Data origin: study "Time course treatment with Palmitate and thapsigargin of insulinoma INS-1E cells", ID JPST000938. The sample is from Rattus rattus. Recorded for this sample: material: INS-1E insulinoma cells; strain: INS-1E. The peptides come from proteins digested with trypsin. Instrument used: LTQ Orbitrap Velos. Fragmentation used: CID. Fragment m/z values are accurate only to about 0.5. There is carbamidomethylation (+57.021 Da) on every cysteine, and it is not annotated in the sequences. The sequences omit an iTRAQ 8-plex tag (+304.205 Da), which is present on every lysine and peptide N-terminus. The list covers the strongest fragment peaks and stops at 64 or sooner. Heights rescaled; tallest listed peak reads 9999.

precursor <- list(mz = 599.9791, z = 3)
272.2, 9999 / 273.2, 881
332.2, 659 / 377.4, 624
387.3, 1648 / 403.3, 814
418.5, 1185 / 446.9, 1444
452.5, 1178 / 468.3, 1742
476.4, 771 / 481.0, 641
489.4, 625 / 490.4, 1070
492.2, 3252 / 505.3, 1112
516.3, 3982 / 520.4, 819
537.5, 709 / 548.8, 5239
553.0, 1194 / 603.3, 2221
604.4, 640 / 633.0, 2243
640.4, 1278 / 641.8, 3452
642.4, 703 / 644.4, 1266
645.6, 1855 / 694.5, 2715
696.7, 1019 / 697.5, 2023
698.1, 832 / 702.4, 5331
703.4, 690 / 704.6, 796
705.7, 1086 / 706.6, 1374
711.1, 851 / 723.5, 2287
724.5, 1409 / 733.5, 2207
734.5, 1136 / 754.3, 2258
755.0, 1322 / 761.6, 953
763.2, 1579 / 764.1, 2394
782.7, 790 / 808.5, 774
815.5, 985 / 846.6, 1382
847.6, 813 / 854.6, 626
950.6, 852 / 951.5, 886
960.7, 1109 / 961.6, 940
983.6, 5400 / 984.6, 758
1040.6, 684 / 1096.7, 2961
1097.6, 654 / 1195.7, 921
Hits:
1) YLLCELVSEDPR | 0.90
Formula: C72[13C]7H128N19[15N]O25S | Precursor mass error: -7.3 ppm | Intensity explained: 57% | Protein: Ribonuclease P/MRP protein subunit POP5 (Pop5, A6J1W1) | Protein positions: 8-19 | Observed mass: 1796.915 Da | Order taken from the database: P11-R12
Labelled peaks:
272.2, 9999 (y2) / 273.2, 881 (unassigned)
332.2, 659 (unassigned) / 377.4, 624 (unassigned)
387.3, 1648 (y3) / 403.3, 814 (unassigned)
418.5, 1185 (unassigned) / 446.9, 1444 (unassigned)
452.5, 1178 (unassigned) / 468.3, 1742 (b1)
476.4, 771 (unassigned) / 481.0, 641 (unassigned)
489.4, 625 (unassigned) / 490.4, 1070 (unassigned)
492.2, 3252 (unassigned) / 505.3, 1112 (unassigned)
516.3, 3982 (y4) / 520.4, 819 (unassigned)
537.5, 709 (unassigned) / 548.8, 5239 (b6++)
553.0, 1194 (y9++) / 603.3, 2221 (y5)
604.4, 640 (y5 isotope) / 633.0, 2243 (b8-H2O++)
640.4, 1278 (unassigned) / 641.8, 3452 (b8++)
642.4, 703 (unassigned) / 644.4, 1266 (unassigned)
645.6, 1855 (unassigned) / 694.5, 2715 (b3)
696.7, 1019 (unassigned) / 697.5, 2023 (b9-H2O++)
698.1, 832 (unassigned) / 702.4, 5331 (y6)
703.4, 690 (y6 isotope) / 704.6, 796 (unassigned)
705.7, 1086 (unassigned) / 706.6, 1374 (b9++)
711.1, 851 (unassigned) / 723.5, 2287 (unassigned)
724.5, 1409 (unassigned) / 733.5, 2207 (unassigned)
734.5, 1136 (unassigned) / 754.3, 2258 (unassigned)
755.0, 1322 (b10-H2O++) / 761.6, 953 (unassigned)
763.2, 1579 (unassigned) / 764.1, 2394 (b10++)
782.7, 790 (unassigned) / 808.5, 774 (unassigned)
815.5, 985 (y7) / 846.6, 1382 (unassigned)
847.6, 813 (unassigned) / 854.6, 626 (b4)
950.6, 852 (unassigned) / 951.5, 886 (unassigned)
960.7, 1109 (unassigned) / 961.6, 940 (unassigned)
983.6, 5400 (b5) / 984.6, 758 (b5 isotope)
1040.6, 684 (unassigned) / 1096.7, 2961 (b6)
1097.6, 654 (b6 isotope) / 1195.7, 921 (b7)